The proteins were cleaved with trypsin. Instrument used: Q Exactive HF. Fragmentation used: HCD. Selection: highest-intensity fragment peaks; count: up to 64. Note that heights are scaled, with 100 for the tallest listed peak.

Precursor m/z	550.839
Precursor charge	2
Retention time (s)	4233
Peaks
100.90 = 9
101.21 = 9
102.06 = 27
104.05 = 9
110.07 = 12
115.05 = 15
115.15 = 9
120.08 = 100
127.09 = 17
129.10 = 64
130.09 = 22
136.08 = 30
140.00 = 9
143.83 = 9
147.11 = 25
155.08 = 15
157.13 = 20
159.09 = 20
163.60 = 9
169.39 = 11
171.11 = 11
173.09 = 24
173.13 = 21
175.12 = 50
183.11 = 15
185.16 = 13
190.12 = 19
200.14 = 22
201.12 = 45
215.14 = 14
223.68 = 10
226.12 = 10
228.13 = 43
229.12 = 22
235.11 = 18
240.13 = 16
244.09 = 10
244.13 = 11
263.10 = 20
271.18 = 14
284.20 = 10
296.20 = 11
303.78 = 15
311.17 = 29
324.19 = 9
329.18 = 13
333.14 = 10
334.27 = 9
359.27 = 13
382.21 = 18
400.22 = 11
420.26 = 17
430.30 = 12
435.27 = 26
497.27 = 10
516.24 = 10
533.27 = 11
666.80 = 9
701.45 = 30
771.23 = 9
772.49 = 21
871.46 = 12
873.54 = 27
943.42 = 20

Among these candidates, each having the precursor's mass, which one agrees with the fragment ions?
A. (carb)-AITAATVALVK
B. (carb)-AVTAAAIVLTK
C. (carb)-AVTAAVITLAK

The answer is (carb)-AITAATVALVK, option A. Matches among the b and y ions: 10 for A, 2 for B and 2 for C.

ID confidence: 0.85
Matched peaks: 147.11 y1, 359.27 y3, 430.30 y4, 701.45 y7, 772.49 y8, 873.54 y9, 115.05 b1, 228.13 b2, 329.18 b3, 400.22 b4, 129.10 y1-H2O, 130.09 y1-NH3, 311.17 b3-H2O, 382.21 b4-H2O, 200.14 a2, 226.12 internal-TAA-H2O, 244.13 internal-TAA, 284.20 internal-VAL